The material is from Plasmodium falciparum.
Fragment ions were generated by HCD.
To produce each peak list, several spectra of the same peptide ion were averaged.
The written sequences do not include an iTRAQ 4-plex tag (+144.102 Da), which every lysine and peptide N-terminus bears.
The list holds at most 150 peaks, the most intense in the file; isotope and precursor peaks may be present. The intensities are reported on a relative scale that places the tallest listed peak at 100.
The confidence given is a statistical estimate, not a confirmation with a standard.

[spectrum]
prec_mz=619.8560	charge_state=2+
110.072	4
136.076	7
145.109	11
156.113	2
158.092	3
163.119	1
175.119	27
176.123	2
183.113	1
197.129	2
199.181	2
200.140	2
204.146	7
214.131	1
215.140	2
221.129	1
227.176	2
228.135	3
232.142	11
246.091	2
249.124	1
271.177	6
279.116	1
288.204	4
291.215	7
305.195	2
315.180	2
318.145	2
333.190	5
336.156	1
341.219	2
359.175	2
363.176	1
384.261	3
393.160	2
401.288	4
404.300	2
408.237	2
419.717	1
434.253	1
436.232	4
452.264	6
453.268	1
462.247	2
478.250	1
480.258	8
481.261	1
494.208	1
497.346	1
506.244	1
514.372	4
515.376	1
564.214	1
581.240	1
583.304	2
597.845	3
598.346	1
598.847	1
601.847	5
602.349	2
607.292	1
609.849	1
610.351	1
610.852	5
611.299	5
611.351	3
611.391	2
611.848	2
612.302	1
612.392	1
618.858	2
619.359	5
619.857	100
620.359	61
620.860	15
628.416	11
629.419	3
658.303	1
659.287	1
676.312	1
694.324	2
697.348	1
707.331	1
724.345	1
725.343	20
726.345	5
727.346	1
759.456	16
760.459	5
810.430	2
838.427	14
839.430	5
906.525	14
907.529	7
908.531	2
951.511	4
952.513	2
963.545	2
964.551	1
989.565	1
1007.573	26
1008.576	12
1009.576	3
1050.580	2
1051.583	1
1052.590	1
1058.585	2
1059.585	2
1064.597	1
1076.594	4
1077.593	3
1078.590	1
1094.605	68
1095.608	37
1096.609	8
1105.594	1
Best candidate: STFMNLLLR
Match confidence: 99%
PTMs: only the fixed ones
Formula: C53[13C]3H95N14[15N]O14S
Protein match: Multidrug resistance protein 1 (PF3D7_0523000, Q7K6A5)
Position in protein: 1168-1176
Organism: Plasmodium falciparum
Fragment annotation: 175.12 (y1 +R), 288.20 (y2 +L), 401.29 (y3 +L), 514.37 (y4 +L), 628.42 (y5 +N), 759.46 (y6 +M), 906.53 (y7 +F), 1007.57 (y8 +T), 232.14 (b1 +S), 333.19 (b2 +T), 480.26 (b3 +F), 611.30 (b4 +M), 725.34 (b5 +N), 838.43 (b6 +L), 951.51 (b7 +L), 1064.60 (b8 +L), 158.09 (y1-NH3), 271.18 (y2-NH3), 384.26 (y3-NH3), 497.35 (y4-NH3), 611.39 (y5-NH3), 989.57 (y8-H2O), 315.18 (b2-H2O), 462.25 (b3-H2O), 707.33 (b5-H2O), 204.15 (a1), 305.20 (a2), 452.26 (a3), 583.30 (a4), 697.35 (a5), 810.43 (a6), 610.85 (precursor-H2O++), 619.86 (precursor++), 199.18 (int(LL-CO)), 200.14 (int(NL-CO)), 221.13 (int(TF-CO)), 227.18 (int(LL)), 228.14 (int(NL)), 246.09 (int(MN)), 249.12 (int(TF)), 279.12 (int(FM)), 341.22 (int(NLL)), 359.18 (int(MNL)), 393.16 (int(FMN)), 494.21 (int(TFMN)), 506.24 (int(FMNL)), 145.11 (whole tag), 176.12 (y1 M+1), 453.27 (a3 M+1), 481.26 (b3 M+1), 515.38 (y4 M+1), 611.35 (precursor-H2O++ M+1), 611.85 (precursor-H2O++ M+2), 612.39 (y5-NH3 M+1), 620.36 (precursor++ M+1), 620.86 (precursor++ M+2), 629.42 (y5 M+1), 726.35 (b5 M+1), 727.35 (b5 M+2), 760.46 (y6 M+1), 839.43 (b6 M+1), 907.53 (y7 M+1), 908.53 (y7 M+2), 952.51 (b7 M+1), 1008.58 (y8 M+1), 1009.58 (y8 M+2)